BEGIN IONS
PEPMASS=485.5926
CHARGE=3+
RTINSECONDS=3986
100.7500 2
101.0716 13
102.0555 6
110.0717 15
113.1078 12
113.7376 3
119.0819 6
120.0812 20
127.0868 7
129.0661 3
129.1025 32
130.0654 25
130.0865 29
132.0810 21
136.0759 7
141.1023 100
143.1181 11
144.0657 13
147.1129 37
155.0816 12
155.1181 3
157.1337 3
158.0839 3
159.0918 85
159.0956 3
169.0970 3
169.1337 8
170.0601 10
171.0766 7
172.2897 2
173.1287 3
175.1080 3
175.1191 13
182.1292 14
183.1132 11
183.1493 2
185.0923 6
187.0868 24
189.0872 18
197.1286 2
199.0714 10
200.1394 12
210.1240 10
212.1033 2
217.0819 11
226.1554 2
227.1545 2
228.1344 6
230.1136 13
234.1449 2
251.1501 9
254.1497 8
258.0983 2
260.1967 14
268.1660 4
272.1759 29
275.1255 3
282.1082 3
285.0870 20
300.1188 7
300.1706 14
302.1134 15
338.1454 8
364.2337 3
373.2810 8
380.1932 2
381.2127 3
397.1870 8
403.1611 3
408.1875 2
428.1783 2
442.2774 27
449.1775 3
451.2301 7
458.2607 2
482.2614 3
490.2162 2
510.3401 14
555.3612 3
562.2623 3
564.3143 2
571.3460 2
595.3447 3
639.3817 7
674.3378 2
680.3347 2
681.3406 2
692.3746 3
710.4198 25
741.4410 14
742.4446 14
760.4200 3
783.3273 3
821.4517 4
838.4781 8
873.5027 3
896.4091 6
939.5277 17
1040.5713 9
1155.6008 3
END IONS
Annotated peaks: 101.0716 Q immonium | 102.0555 E immonium | 110.0717 H immonium | 129.1025 y1-H2O | 130.0865 y1-NH3 | 147.1129 y1 | 159.0918 W immonium | 260.1967 y2 | 272.1759 a2 | 300.1706 b2 | 338.1454 int AEH | 364.2337 int HLL | 373.2810 y3 | 380.1932 int EHL | 397.1870 b3-H2O | 403.1611 int WDT | 451.2301 int AEHL | 510.3401 y4 | 639.3817 y5 | 710.4198 y6 | 821.4517 y7-NH3 | 838.4781 y7 | 939.5277 y8 | 1040.5713 y9 | 1155.6008 y10
Best hit: IWDTTQAEHLLK
Match probability: 0.99
Mods: none
Theoretical neutral mass: 1453.7565 Da
Precursor error: -0.4 ppm
Bonds covered: 10 of 11
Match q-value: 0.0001
Stretches of unproven order: I1-W2

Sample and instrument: Proteins were cut into peptides with trypsin. Instrument of acquisition: Q Exactive.